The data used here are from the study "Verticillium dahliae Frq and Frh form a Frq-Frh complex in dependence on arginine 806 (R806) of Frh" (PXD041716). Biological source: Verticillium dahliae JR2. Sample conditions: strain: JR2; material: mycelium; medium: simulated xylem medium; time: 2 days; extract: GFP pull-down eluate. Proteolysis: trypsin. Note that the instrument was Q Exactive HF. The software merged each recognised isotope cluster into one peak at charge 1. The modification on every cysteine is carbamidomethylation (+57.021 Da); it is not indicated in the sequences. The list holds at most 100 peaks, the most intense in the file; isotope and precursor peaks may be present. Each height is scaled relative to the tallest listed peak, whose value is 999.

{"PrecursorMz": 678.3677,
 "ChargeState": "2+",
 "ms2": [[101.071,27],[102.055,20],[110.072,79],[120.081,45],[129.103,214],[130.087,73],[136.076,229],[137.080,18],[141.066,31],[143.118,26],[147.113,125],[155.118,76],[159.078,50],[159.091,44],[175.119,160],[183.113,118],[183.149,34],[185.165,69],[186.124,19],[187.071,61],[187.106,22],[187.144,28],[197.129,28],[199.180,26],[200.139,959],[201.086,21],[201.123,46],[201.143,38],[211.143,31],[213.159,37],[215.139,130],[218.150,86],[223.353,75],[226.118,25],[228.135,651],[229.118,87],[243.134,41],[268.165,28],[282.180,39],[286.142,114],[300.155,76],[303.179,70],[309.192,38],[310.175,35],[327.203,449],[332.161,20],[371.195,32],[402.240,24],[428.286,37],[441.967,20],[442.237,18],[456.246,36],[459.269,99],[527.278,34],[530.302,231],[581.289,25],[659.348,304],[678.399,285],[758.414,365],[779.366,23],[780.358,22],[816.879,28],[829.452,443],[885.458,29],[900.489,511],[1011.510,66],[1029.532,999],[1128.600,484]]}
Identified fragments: 175.119 y1+ +R, 303.179 y2+ +Q, 459.269 y4+ +GV, 530.302 y5+ +A, 659.348 y6+ +E, 758.414 y7+ +V, 829.452 y8+ +A, 900.489 y9+ +A, 1029.532 y10+ +E, 1128.600 y11+ +V, 228.135 b2+ +NL, 327.203 b3+ +V, 456.246 b4+ +E, 527.278 b5+ +A, 442.237 y4-NH3+, 371.195 y7-NH3++, 309.192 b3-H2O+, 310.175 b3-NH3+, 581.289 b6-NH3+, 200.139 a2+, 185.165 int. LV-CO, 201.086 int. EA, 201.123 int. VE-CO, 213.159 int. LV, 229.118 int. VE, 300.155 int. VEA, 101.071 imm Q, 102.055 imm E, 201.143 a2+ 13C
Best match: NLVEAAVEAGVQR (prob. 99%)
Modifications: none; Chemical formula: C57H98N18O20; Precursor mass error: +0.3 ppm; Cleavages seen: 10 of 12; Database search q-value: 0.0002; Observed mass: 1354.721 Da; Order not fixed by the main ion series: N1-L2, G10-V11